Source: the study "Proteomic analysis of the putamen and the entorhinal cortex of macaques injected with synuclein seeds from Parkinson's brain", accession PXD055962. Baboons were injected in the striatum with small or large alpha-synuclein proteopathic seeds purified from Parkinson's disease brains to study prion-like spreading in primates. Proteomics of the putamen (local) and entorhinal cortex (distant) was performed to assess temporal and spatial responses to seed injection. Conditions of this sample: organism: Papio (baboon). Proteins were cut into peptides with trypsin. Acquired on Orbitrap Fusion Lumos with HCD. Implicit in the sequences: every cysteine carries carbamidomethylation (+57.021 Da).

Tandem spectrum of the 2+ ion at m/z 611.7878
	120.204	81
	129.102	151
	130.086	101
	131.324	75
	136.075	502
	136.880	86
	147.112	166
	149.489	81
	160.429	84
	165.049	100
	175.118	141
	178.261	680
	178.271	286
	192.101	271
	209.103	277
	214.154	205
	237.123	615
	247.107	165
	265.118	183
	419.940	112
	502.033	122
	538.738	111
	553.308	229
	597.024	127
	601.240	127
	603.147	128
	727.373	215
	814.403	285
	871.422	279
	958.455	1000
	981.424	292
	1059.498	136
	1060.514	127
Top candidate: YTSGSSSPTHAK [near certain, 99%]
Chemical formula: C51H79N15O20; Monoisotopic mass: 1221.5626 Da; Share of listed intensity explained: 59%; Bond coverage: 7 of 11; Precursor neutral mass: 1221.561 Da
Peak labels: [(147.112, "y(1)+"), (553.308, "y(5)+"), (727.373, "y(7)+"), (814.403, "y(8)+"), (871.422, "y(9)+"), (958.455, "y(10)+"), (1059.498, "y(11)+"), (265.118, "b(2)+"), (538.738, "b(11)++"), (129.102, "y(1)-H2O+"), (130.086, "y(1)-NH3+"), (247.107, "b(2)-H2O+"), (237.123, "a(2)+"), (209.103, "internal HA"), (136.075, "immonium Y")]